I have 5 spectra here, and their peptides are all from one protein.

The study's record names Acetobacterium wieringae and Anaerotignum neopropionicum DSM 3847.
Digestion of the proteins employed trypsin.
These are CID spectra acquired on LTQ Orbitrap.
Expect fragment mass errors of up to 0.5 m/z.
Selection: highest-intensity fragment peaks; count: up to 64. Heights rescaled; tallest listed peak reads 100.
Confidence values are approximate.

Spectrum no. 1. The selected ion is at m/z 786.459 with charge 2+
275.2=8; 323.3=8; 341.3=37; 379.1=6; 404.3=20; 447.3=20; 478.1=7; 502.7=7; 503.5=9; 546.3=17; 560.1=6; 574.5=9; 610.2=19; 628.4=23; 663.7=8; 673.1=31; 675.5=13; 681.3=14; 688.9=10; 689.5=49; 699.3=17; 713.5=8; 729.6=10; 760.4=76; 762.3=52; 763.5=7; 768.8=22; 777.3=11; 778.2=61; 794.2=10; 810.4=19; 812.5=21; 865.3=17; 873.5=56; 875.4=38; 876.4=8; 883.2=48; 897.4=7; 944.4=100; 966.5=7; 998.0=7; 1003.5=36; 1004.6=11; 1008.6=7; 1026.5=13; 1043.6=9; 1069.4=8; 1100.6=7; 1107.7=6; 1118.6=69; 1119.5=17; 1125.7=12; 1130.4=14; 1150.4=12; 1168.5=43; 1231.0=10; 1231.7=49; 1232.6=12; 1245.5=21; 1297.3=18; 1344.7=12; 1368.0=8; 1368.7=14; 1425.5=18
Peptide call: NLLIDKLSEVSNVK
Posterior probability: 99%
Ions assigned: 323.3 [b3-H2O], 341.3 [b3], 447.3 [y4], 502.7 [y9²⁺], 546.3 [y5], 673.1 [y12²⁺], 675.5 [y6], 713.5 [b13²⁺], 729.6 [y13²⁺], 762.3 [y7], 763.5 [y7 isotope], 777.3 [prec-H2O²⁺], 778.2 [prec-NH3²⁺], 810.4 [b7], 875.4 [y8], 876.4 [y8 isotope], 897.4 [b8], 1003.5 [y9], 1004.6 [y9 isotope], 1008.6 [b9-H2O], 1026.5 [b9], 1100.6 [y10-H2O], 1107.7 [b10-H2O], 1118.6 [y10], 1119.5 [y10 isotope], 1125.7 [b10], 1231.7 [y11], 1232.6 [y11 isotope], 1344.7 [y12]

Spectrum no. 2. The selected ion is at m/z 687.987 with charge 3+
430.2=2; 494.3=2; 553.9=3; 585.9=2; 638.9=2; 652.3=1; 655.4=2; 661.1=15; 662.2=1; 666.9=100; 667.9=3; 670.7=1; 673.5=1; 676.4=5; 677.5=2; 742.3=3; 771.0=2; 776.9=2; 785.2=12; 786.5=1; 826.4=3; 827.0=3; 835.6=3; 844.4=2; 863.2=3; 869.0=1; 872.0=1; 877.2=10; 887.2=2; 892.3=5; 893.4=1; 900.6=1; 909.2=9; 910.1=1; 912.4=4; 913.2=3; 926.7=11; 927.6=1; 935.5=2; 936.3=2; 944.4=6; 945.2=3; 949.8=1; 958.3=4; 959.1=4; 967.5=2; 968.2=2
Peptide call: YRNQNSENNRYETM[Oxidation]VK
Posterior probability: 99%
Ions assigned: 494.3 [y4], 585.9 [y9²⁺], 638.9 [b10²⁺], 676.4 [b5], 677.5 [b5 isotope], 785.2 [b12²⁺], 835.6 [b13²⁺], 892.3 [b7], 893.4 [b7 isotope], 909.2 [b14²⁺]

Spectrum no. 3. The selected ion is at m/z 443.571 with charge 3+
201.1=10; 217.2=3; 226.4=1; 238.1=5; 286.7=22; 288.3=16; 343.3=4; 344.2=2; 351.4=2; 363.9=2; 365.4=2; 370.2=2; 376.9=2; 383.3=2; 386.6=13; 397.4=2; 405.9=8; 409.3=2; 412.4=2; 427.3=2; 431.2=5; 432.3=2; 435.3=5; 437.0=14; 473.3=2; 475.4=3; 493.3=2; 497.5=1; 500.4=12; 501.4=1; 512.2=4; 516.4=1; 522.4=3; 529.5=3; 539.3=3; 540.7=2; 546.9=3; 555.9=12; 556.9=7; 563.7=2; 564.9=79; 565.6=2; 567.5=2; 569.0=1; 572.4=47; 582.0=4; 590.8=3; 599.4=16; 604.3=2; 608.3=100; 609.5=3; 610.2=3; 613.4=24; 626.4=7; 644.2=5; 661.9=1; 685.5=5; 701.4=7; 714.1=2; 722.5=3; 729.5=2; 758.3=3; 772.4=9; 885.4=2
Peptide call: ISENLSIPHYR
Posterior probability: 99%
Ions assigned: 201.1 [b2], 286.7 [y4²⁺], 343.3 [y5²⁺], 386.6 [y6²⁺], 405.9 [y10³⁺], 475.4 [y3], 500.4 [y8²⁺], 539.3 [b5-H2O], 555.9 [y9-H2O²⁺], 564.9 [y9²⁺], 572.4 [y4], 599.4 [y10-H2O²⁺], 608.3 [y10²⁺], 644.2 [b6], 685.5 [y5], 772.4 [y6], 885.4 [y7]

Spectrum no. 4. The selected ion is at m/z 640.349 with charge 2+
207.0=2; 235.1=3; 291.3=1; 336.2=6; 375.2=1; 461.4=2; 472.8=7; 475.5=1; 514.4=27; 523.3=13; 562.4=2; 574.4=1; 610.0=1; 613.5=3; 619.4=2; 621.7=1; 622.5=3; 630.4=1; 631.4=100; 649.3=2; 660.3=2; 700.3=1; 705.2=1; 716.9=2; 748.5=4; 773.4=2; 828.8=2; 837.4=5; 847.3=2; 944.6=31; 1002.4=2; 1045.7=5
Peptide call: YATPVVSTGLGSK
Posterior probability: 99%
Ions assigned: 235.1 [b2], 336.2 [b3], 472.8 [y10²⁺], 514.4 [b5-H2O or y11-H2O²⁺], 523.3 [y11²⁺], 613.5 [b6-H2O], 748.5 [y8], 944.6 [y10], 1045.7 [y11]

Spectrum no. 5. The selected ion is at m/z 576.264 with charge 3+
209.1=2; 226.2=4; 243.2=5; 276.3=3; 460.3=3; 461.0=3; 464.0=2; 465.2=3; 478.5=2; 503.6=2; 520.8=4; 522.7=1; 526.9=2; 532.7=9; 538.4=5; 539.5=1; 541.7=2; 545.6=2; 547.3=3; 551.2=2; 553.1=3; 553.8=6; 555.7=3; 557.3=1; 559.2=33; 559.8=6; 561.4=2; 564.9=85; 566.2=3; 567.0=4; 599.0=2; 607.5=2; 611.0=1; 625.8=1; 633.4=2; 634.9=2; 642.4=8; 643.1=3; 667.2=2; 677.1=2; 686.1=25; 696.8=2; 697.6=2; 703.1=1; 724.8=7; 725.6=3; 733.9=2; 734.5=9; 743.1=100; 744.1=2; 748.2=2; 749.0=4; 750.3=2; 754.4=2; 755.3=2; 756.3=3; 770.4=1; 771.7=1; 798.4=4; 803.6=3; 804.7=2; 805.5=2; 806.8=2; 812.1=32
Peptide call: NQNSENNRYETMVK
Posterior probability: 99%
Ions assigned: 243.2 [b2], 460.3 [y4-H2O], 520.8 [y8²⁺], 532.7 [y13-H2O³⁺ or y13-NH3³⁺], 642.4 [y10²⁺], 686.1 [y11²⁺], 743.1 [y12²⁺]

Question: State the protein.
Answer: Flagellar hook-associated protein 1 (flgK, A0A5D0WP00, Acetobacterium wieringae).

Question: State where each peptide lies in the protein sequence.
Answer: YATPVVSTGLGSK (56-68), YRNQNSENNRYETMVK (84-99), NQNSENNRYETMVK (86-99), NLLIDKLSEVSNVK (212-225), ISENLSIPHYR (234-244).

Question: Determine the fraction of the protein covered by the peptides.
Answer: In residues: 54 of 534, or 10%.